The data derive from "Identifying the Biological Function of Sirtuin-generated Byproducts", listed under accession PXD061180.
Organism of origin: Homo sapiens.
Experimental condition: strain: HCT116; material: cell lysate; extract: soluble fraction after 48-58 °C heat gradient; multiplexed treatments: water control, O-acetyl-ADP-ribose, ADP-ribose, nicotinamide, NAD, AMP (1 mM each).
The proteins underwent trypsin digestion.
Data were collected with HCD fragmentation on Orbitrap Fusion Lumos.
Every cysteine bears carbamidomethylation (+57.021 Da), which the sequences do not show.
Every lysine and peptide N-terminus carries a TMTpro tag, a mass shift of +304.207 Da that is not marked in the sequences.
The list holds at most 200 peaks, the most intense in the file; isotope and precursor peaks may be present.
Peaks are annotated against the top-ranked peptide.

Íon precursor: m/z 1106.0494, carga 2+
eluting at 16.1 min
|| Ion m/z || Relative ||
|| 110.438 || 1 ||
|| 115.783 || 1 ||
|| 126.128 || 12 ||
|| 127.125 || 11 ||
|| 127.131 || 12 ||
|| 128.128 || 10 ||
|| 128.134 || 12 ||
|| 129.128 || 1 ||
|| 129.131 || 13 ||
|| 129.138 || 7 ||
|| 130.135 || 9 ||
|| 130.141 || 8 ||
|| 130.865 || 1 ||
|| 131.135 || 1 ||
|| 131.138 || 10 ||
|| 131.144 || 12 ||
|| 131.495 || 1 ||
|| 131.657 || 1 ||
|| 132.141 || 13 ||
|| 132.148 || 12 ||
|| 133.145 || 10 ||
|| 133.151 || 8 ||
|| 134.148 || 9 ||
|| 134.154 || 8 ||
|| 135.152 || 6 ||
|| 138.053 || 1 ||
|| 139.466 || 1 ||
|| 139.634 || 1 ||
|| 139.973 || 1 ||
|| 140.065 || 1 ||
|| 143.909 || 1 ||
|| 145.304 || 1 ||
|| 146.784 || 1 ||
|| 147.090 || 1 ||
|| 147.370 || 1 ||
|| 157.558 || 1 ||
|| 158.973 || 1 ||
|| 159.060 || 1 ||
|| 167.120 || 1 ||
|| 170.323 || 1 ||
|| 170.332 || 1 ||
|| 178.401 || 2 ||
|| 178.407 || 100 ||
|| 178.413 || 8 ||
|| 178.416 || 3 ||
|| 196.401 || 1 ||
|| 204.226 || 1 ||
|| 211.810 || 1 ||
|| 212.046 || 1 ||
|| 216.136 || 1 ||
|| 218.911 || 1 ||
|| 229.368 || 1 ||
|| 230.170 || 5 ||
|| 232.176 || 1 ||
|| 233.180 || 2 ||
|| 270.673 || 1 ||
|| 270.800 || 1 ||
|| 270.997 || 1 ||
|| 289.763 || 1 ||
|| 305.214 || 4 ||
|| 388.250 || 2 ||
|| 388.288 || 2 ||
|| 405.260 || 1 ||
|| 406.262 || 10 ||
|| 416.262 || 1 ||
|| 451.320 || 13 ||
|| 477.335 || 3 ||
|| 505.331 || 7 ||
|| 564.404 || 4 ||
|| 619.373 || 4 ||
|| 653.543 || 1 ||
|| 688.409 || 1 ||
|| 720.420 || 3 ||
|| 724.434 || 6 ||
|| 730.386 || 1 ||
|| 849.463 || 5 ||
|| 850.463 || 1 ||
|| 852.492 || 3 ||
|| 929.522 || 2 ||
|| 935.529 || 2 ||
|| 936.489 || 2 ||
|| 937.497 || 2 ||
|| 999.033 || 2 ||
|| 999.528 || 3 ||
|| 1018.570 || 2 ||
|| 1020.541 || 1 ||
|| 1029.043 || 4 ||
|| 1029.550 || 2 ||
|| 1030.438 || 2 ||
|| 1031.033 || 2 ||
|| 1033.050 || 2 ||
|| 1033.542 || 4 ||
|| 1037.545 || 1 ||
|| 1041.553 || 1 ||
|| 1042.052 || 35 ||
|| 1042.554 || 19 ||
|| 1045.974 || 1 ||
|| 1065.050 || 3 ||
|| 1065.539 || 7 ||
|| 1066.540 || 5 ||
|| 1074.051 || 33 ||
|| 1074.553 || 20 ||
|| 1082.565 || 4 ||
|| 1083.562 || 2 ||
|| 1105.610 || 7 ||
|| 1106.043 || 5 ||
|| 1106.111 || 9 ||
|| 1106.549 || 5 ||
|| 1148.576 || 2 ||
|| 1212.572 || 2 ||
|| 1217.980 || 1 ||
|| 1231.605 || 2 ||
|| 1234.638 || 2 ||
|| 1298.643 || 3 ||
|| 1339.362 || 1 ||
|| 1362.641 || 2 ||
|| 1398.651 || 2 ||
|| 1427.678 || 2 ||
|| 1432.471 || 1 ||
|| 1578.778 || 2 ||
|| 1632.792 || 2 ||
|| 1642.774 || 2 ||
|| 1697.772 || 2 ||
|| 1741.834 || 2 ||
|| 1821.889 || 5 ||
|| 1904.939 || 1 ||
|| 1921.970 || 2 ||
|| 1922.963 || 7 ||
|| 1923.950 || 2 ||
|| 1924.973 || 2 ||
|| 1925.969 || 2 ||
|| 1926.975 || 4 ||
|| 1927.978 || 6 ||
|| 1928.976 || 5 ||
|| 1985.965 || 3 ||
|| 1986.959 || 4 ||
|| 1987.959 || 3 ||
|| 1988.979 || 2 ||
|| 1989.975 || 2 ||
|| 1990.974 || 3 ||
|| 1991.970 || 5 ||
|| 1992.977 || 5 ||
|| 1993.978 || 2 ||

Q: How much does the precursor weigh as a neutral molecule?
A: The m/z less the proton mass (1.00728), all multiplied by 2, is 2210.084 Da.

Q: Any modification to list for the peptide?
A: Yes, it bears oxidation on M8 and oxidation on M9.

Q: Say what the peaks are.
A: 451.320 y1 +K, 564.404 y2 +L, 724.434 y3 +C, 852.492 y4 +Q, 999.528 y5 +M[+15.9949], 1362.641 y8 +SEM[+15.9949], 406.262 b1 +T, 505.331 b2 +V, 619.373 b3 +N, 720.420 b4 +T, 849.463 b5 +E, 936.489 b6 +S, 1065.539 b7 +E, 1212.572 b8 +M[+15.9949], 935.529 y5-64, 1082.565 y6-64, 1298.643 y8-64, 1427.678 y9-64, 1642.774 y11-64, 1741.834 y12-64, 1148.576 b8-64, 477.335 a2, 1037.545 a7, 1074.051 precursor-64^2+, 305.214 tag ion, 126.128 reporter ion, 127.125 reporter ion, 127.131 reporter ion, 128.128 reporter ion, 128.134 reporter ion, 129.128 reporter ion, 129.131 reporter ion, 129.138 reporter ion, 130.135 reporter ion, 130.141 reporter ion, 131.135 reporter ion, 131.138 reporter ion, 131.144 reporter ion, 132.141 reporter ion, 132.148 reporter ion, 133.145 reporter ion, 133.151 reporter ion, 134.148 reporter ion, 134.154 reporter ion, 135.152 reporter ion, 850.463 b5 M+1, 937.497 b6 M+1, 1066.540 b7 M+1, 1074.553 precursor-64^2+ M+1, 1083.562 y6-64 M+1

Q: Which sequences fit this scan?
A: TVNTESEM[+15.9949]M[+15.9949]QCLK
ID confidence: 0.99

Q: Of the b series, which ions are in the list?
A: b1, b2, b3, b4, b5, b6, b7 and b8.

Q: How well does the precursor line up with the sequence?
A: The calculated m/z is 1106.0512, so the error is -1.6 ppm.